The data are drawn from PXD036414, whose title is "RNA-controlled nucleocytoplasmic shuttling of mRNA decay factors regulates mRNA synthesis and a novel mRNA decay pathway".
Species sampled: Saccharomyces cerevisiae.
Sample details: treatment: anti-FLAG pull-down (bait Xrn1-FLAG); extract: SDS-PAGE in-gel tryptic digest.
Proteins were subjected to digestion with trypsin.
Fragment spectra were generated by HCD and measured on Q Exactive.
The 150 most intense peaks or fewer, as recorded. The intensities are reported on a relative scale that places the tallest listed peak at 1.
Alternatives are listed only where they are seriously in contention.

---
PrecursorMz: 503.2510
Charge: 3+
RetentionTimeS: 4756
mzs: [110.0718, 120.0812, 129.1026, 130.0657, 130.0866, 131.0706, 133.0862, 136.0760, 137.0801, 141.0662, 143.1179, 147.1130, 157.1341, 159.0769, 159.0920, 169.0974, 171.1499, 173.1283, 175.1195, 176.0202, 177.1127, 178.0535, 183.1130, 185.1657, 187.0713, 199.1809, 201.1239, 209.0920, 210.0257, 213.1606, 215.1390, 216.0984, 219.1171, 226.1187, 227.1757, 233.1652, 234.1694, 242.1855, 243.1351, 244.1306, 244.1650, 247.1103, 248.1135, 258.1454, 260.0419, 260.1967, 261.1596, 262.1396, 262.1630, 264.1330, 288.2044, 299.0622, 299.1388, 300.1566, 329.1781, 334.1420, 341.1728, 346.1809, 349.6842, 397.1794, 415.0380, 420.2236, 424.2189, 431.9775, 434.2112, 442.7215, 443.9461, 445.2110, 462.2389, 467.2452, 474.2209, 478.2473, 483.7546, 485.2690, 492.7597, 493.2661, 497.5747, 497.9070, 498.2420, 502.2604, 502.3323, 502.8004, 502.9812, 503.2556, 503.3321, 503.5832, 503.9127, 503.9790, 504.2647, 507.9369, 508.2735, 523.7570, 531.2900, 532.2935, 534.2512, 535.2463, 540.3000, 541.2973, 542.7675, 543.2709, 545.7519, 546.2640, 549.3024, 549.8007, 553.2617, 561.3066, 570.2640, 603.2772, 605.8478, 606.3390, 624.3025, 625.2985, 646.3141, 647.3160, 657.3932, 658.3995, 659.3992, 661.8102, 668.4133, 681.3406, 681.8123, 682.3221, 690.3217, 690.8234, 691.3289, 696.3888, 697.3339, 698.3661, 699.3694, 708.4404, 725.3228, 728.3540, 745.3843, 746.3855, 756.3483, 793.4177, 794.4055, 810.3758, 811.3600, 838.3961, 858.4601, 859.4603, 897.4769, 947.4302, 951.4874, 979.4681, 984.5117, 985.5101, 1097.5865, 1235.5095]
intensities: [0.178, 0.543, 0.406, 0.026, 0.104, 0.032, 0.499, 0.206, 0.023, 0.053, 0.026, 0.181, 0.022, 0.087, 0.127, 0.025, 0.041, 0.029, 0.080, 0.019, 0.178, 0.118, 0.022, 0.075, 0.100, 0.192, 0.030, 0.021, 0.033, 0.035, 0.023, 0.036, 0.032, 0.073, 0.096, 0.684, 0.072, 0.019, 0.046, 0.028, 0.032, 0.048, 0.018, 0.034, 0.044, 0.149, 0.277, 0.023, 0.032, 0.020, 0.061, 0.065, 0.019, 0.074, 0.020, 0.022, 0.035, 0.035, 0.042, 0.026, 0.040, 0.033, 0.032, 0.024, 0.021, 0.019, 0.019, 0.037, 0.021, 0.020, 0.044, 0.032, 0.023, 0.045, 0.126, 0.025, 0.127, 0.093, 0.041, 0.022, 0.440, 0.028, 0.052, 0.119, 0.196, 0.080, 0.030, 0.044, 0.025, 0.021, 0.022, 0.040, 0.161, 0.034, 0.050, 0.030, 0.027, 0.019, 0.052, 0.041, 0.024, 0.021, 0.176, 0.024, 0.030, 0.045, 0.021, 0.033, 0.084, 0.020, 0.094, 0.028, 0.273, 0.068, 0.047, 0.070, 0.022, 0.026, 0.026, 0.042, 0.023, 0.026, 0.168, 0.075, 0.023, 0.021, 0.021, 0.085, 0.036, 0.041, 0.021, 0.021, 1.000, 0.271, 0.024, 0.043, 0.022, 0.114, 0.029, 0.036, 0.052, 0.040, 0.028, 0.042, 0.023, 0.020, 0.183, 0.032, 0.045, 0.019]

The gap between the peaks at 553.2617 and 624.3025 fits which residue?
The interval measures 71.0408 and matches alanine (A), residue mass 71.0371.

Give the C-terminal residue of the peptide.
Lysine, K.

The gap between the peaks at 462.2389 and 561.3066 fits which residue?
That is a gap of 99.0677, so it matches valine (V) (residue mass 99.0684).

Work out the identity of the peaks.
110.0718 (immonium H), 120.0812 (immonium F), 129.1026 (y1-H2O), 130.0866 (y1-NH3), 136.0760 (immonium Y), 137.0801 (immonium Y isotope), 147.1130 (y1), 159.0920 (immonium W), 169.0974 (b2-NH3), 244.1306 (y2-NH3), 261.1596 (y2), 262.1630 (y2 isotope), 334.1420 (internal GFE), 341.1728 (b6-NH3++), 349.6842 (b6++), 397.1794 (y6-NH3++), 424.2189 (y3), 434.2112 (b7-NH3++), 442.7215 (b7++), 445.2110 (b4-NH3), 462.2389 (b4), 474.2209 (y7++), 478.2473 (b8++), 497.5747 (precursor-NH3+++), 497.9070 (precursor-NH3+++ isotope), 498.2420 (precursor-NH3+++ 2nd isotope), 523.7570 (y8++), 534.2512 (b9-NH3++), 535.2463 (y4-H2O), 542.7675 (b9++), 543.2709 (b9++ isotope), 553.2617 (y4), 561.3066 (b5), 624.3025 (y5), 661.8102 (y10++), 681.3406 (b6-NH3), 681.8123 (y11-NH3++), 690.3217 (y11++), 690.8234 (y11++ isotope), 691.3289 (y11++ 2nd isotope), 698.3661 (b6), 699.3694 (b6 isotope), 810.3758 (y6), 947.4302 (y7)

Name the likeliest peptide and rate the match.
KGFEVHWAEYNK [secure]

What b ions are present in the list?
b4, b5, b6, b7, b8 and b9.

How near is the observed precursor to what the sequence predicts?
+3.7 ppm, based on a calculated m/z of 503.2491.